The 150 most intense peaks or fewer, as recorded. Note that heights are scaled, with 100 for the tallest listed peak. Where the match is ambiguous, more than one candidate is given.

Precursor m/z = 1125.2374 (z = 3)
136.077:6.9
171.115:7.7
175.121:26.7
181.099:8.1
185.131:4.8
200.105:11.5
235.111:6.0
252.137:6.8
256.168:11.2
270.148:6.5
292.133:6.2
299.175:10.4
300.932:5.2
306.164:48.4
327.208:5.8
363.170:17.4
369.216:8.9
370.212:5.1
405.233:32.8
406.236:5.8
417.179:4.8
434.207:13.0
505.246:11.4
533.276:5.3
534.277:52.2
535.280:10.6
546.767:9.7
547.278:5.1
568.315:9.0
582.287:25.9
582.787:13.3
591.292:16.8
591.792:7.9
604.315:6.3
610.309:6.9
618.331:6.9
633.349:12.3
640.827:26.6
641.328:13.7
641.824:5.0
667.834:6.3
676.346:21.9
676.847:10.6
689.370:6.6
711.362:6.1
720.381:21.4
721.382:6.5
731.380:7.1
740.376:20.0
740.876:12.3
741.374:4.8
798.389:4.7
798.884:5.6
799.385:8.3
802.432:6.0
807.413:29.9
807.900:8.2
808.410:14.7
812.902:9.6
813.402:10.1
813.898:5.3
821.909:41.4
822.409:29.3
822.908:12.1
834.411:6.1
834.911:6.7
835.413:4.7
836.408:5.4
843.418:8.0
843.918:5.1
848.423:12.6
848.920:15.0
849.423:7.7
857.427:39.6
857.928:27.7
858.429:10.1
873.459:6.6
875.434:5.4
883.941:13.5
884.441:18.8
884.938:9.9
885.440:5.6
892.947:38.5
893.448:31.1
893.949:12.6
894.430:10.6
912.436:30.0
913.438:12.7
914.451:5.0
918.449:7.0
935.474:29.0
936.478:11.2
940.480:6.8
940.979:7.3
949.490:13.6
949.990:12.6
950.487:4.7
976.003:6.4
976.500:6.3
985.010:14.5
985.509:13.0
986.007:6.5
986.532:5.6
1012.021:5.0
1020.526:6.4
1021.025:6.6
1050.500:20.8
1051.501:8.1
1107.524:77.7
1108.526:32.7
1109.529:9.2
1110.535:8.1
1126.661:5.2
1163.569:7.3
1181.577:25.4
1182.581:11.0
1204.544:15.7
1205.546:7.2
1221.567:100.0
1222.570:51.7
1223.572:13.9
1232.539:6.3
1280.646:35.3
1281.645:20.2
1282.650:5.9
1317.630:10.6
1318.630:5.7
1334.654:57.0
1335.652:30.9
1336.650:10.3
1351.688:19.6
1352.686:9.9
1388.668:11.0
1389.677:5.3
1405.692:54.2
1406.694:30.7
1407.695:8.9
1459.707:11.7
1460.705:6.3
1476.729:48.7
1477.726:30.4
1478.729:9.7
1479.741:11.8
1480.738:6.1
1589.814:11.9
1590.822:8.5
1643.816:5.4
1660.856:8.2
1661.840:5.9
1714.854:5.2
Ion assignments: y1 +R 175.121; y2 +M 306.164; y3 +V 405.233; y4 +E 534.277; y5 +V 633.349; y6 +S 720.381; y7 +S 807.413; y8 +Q 935.474; y9 +D 1050.500; y10 +G 1107.524; y11 +N 1221.567; y12 +L 1334.654; y12(2+) 667.834; y13 +A 1405.692; y14 +A 1476.729; y15 +I 1589.814; y16 +A 1660.856; b5 610.309; b6 +T 711.362; b7 +S 798.389; b8 +N 912.436; b9(2+) +P 505.246; b11 +TA 1181.577; b11(2+) 591.292; b12 +V 1280.646; b12(2+) 640.827; b13 +A 1351.688; b13(2+) 676.346; b14 +Q 1479.741; b14(2+) 740.376; b15(2+) +Y 821.909; b16(2+) +A 857.427; b17(2+) +A 892.947; b18(2+) +I 949.490; b19(2+) +A 985.010; b20(2+) +A 1020.526; y8-17 918.449; y11-17 1204.544; y12-17 1317.630; y13-17 1388.668; y14-17 1459.707; y16-17 1643.816; b8-18 894.430; b10-18(2+) 546.767; b11-18 1163.569; b11-18(2+) 582.287; b15-18(2+) 812.902; b16-18(2+) 848.423; b16-17(2+) 848.920; b17-18(2+) 883.941; b17-17(2+) 884.441; b18-18(2+) 940.480; b19-18(2+) 976.003; b20-17(2+) 1012.021; int. AV 171.115; int. AI 185.131; int. AQ 200.105; int. YA 235.111; int. PTA-18 252.137; int. AAI 256.168; int. PTA 270.148; int. QY 292.133; int. VAQ 299.175; int. AAIA 327.208; int. AQY 363.170; int. PTAV 369.216; int. AVAQ 370.212; int. AQYA 434.207; int. PTAVAQ 568.315; Imm-Y 136.077; y3 13C 406.236; y4 13C 535.280; b11-18(2+) 13C 582.787; b11(2+) 13C 591.792; b12(2+) 13C 641.328; b12(2+) 13C2 641.824; b13(2+) 13C 676.847; y6 13C 721.382; b14(2+) 13C 740.876; b14(2+) 13C2 741.374; y7 13C 808.410; b15-18(2+) 13C 813.402; b15-18(2+) 13C2 813.898; b15(2+) 13C 822.409; b15(2+) 13C2 822.908; b16-17(2+) 13C 849.423; b16(2+) 13C 857.928; b16(2+) 13C2 858.429; b17-17(2+) 13C 884.938; b17-17(2+) 13C2 885.440; b17(2+) 13C 893.448; b17(2+) 13C2 893.949; b8 13C 913.438; y8 13C 936.478; b18-18(2+) 13C 940.979; b18(2+) 13C 949.990; b18(2+) 13C2 950.487; b19-18(2+) 13C 976.500; b19(2+) 13C 985.509; b19(2+) 13C2 986.007; b20(2+) 13C 1021.025; y9 13C 1051.501; y10 13C 1108.526; y10 13C2 1109.529; y10 13C3 1110.535; b11 13C 1182.581; y11-17 13C 1205.546; y11 13C 1222.570; y11 13C2 1223.572; b12 13C 1281.645; b12 13C2 1282.650; y12-17 13C 1318.630; y12 13C 1335.652; y12 13C2 1336.650; b13 13C 1352.686; y13-17 13C 1389.677; y13 13C 1406.694; y13 13C2 1407.695; y14-17 13C 1460.705; y14 13C 1477.726; y14 13C2 1478.729; b14 13C 1480.738; y15 13C 1590.822
Likeliest peptide: LLDHMTSNPTAVAQYAAIAALNGDQSSVEVMR
P(correct): 99%
Modifications: none
Matched intensity: 93%
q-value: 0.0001

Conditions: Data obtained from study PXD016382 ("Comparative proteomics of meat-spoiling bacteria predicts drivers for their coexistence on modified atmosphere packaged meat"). The sample: material: bacterial cells; medium: meat simulation medium; time: exponential growth phase. The protein sample was treated with trypsin for digestion. Instrument = Q Exactive HF-X; fragmentation = HCD.